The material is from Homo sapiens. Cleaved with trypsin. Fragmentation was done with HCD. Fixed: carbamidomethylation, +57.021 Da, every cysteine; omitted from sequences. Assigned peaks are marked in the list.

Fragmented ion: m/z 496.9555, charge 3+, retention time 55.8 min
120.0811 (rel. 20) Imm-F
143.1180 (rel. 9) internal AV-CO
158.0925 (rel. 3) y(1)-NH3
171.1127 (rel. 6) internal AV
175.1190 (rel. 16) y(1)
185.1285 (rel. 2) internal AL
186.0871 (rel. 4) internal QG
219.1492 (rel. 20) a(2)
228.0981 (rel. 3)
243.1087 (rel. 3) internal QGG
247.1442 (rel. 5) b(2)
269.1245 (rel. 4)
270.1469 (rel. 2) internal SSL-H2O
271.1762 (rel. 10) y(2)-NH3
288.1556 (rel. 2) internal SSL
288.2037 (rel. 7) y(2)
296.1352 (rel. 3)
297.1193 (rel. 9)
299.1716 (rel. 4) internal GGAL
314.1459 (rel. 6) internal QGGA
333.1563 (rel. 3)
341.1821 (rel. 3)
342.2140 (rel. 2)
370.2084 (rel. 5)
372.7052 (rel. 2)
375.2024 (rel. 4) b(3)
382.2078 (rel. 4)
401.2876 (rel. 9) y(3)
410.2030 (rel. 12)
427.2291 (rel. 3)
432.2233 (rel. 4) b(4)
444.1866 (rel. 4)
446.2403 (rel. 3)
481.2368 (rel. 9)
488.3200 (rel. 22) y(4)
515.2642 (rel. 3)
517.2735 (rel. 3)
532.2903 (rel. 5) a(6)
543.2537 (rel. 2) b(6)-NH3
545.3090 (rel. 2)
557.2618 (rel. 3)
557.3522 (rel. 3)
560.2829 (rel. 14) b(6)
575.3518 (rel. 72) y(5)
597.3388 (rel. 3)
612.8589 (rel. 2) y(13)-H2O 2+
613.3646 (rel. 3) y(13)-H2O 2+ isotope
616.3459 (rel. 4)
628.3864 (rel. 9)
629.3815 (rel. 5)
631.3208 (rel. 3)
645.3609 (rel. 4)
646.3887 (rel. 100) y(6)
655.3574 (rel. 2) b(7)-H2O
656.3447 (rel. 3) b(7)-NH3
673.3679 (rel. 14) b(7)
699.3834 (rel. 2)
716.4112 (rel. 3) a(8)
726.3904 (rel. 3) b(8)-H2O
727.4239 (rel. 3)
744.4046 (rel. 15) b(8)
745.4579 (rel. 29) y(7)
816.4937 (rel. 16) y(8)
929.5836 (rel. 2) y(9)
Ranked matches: {"FVQGGALAVASSLLR": "99%"}
Modifications: none
Molecular formula: C67H113N19O19
Precursor mass error: -0.9 ppm
Matched intensity: 79%
Bonds covered: 12 of 14
Taxon: Homo sapiens
Observed mass: 1487.845 Da
Stretches of unproven order: F1-V2, G5-A6